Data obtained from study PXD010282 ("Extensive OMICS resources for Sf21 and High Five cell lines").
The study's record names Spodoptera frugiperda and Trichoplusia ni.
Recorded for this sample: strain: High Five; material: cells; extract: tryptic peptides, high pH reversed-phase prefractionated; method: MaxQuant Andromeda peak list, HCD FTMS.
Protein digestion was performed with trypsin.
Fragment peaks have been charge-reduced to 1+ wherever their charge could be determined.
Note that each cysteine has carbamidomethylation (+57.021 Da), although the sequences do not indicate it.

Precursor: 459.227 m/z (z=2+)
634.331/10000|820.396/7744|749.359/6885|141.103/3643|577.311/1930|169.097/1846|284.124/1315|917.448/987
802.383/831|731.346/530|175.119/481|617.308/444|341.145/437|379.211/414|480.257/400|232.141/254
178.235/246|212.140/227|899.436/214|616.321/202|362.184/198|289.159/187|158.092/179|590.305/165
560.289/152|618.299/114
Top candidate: PADGPTFGR
Chance of being right: 99%
Could also be: -
Modified residues: none | Elemental formula: C40H60N12O13 | Theoretical neutral mass: 916.4403 Da | Matched intensity: 98% | Bond coverage: 8 of 8 | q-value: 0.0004 | Precursor neutral mass: 916.439 Da | Order not shown by the fragments: none
Fragment assignments:
634.331/10000 y6|820.396/7744 y8|749.359/6885 y7|141.103/3643 a2|577.311/1930 y5|169.097/1846 b2|284.124/1315 b3|917.448/987 precursor
802.383/831 y8-H2O|731.346/530 y7-H2O|175.119/481 y1|617.308/444 y6-NH3|341.145/437 b4|379.211/414 y3|480.257/400 y4|232.141/254 y2
178.235/246 ?|212.140/227 ?|899.436/214 ?|616.321/202 y6-H2O|362.184/198 y3-NH3|289.159/187 y5²⁺|158.092/179 y1-NH3|590.305/165 ?
560.289/152 y5-NH3|618.299/114 ?